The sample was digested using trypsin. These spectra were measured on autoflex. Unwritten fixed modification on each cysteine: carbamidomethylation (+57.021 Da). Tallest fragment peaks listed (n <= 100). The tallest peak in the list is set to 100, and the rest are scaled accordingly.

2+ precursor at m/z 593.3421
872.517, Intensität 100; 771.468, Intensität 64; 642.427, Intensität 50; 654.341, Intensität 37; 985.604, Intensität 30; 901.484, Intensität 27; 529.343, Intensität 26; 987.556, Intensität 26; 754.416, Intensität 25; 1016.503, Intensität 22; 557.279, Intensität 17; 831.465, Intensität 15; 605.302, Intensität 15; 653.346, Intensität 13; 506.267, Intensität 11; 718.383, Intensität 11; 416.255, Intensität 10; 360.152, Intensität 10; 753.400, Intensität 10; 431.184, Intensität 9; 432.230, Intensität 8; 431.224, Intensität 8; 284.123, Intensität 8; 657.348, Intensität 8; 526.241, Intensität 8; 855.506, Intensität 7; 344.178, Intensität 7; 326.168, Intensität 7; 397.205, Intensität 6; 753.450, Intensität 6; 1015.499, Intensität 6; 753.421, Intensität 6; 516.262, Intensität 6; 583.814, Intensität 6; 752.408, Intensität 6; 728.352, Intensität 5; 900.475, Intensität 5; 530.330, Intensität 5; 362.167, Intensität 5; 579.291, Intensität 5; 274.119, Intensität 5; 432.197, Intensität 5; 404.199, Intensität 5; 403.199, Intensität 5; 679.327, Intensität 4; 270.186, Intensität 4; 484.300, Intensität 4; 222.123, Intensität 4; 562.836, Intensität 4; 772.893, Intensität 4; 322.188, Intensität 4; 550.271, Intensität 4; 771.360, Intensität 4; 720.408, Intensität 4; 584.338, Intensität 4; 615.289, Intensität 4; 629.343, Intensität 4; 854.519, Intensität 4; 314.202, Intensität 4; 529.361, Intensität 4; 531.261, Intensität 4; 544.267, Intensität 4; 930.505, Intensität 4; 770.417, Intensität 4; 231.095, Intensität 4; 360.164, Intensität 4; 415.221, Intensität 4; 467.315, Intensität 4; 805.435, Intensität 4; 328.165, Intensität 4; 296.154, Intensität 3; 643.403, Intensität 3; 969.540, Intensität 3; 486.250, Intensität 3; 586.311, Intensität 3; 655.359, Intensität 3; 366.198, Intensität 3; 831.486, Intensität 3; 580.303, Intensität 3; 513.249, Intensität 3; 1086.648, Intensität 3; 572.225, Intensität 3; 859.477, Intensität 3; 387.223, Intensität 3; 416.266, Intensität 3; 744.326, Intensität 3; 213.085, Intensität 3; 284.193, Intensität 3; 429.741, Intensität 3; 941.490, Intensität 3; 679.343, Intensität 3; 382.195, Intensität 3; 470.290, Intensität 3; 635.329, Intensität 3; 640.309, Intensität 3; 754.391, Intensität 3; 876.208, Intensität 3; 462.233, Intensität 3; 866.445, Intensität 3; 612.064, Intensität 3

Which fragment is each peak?
- 387.223: a4
- 397.205: b4-H2O
- 415.221: b4
- 416.266: y3
- 484.300: y8-H2O^2
- 516.262: a5
- 526.241: b5-H2O
- 529.343: y4
- 544.267: b5
- 584.338: parent-H2O^2
- 642.427: y5
- 657.348: b6
- 752.408: b7-H2O
- 753.450: y6-H2O
- 770.417: b7
- 771.468: y6
- 854.519: y7-H2O
- 855.506: y7-NH3
- 872.517: y7
- 985.604: y8

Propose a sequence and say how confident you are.
* AEITELILQR (prob. 0.99)
Looks chimeric with: VVGVLLGSWQK/2 at m/z 593.35, with y5 605.302, y6 718.383, y7 831.465, y9 987.556